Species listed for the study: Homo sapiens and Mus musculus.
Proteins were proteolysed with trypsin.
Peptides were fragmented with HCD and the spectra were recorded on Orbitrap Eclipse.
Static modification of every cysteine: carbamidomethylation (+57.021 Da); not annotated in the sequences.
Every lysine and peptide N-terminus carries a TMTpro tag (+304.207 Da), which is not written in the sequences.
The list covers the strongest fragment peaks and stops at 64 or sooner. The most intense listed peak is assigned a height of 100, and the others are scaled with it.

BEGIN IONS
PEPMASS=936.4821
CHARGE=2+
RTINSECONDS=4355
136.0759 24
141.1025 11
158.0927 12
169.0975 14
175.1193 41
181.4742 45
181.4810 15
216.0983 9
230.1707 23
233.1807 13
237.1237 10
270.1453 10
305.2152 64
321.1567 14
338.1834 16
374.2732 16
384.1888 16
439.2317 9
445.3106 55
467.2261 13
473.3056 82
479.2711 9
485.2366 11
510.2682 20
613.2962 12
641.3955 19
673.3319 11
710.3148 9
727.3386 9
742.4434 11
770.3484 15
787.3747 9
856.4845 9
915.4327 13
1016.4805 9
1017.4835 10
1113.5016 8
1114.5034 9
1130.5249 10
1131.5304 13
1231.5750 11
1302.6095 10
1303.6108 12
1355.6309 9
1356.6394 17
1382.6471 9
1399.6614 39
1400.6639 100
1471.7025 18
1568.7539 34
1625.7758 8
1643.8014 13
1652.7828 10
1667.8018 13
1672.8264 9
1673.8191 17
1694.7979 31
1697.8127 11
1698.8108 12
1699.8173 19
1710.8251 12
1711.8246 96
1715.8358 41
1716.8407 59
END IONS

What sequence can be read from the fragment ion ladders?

Given a precursor m/z of 936.4821 and a charge of 2+, the neutral mass equals 1870.950 Da.

Here is the y series, read from the C-terminus and starting from water plus a proton (19.018):
y1 175.1193: +156.1015 = R
y2 338.1834: +163.0641 = Y
y3 439.2317: +101.0483 = T
y4 510.2682: +71.0365 = A
y5 673.3319: +163.0637 = Y
y6 787.3747: +114.0428 = N
y7 915.4327: +128.0580 = Q
y8 1016.4805: +101.0478 = T
y9 1130.5249: +114.0444 = N
y10 1231.5750: +101.0501 = T
y11 1302.6095: +71.0345 = A
y12 1399.6614: +97.0519 = P
From the end of the y ladder to the whole peptide (MH+): 472.30 = a gap (could be A + P, after taking off the terminal +304.21, in either order)

In the b series, reading runs from the N-terminus and begins at a proton (1.007):
b2 473.3056: +472.2983 = a gap (could be A + P, after taking off the terminal +304.21, in either order)
b4 641.3955: +168.0899 = a gap (could be A + P, in either order)
b5 742.4434: +101.0479 = T
b6 856.4845: +114.0411 = N

The steps fix [472.2983]PATNTQNYATYR, where a mass stands for residues that they leave open.

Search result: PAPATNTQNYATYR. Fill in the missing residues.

The gap of 472.2983 is (+304.21)-PA, calculated 472.297.
The peptide's calculated mass is 1870.950 Da.

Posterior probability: 99%
Annotated peaks: 136.0759 -> immonium Y, 158.0927 -> y1-NH3, 175.1193 -> y1, 270.1453 -> int. PAT, 305.2152 -> whole tag, 321.1567 -> y2-NH3, 338.1834 -> y2, 374.2732 -> a1, 384.1888 -> int. PATN, 439.2317 -> y3, 445.3106 -> a2, 473.3056 -> b2, 485.2366 -> int. PATNT, 510.2682 -> y4, 613.2962 -> int. PATNTQ, 641.3955 -> b4, 673.3319 -> y5, 727.3386 -> y13-NH3²⁺, 742.4434 -> b5, 770.3484 -> y6-NH3, 787.3747 -> y6, 856.4845 -> b6, 915.4327 -> y7, 1016.4805 -> y8, 1017.4835 -> y8 13C, 1113.5016 -> y9-NH3, 1114.5034 -> y9-NH3 13C, 1130.5249 -> y9, 1131.5304 -> y9 13C, 1231.5750 -> y10, 1302.6095 -> y11, 1303.6108 -> y11 13C, 1382.6471 -> y12-NH3, 1399.6614 -> y12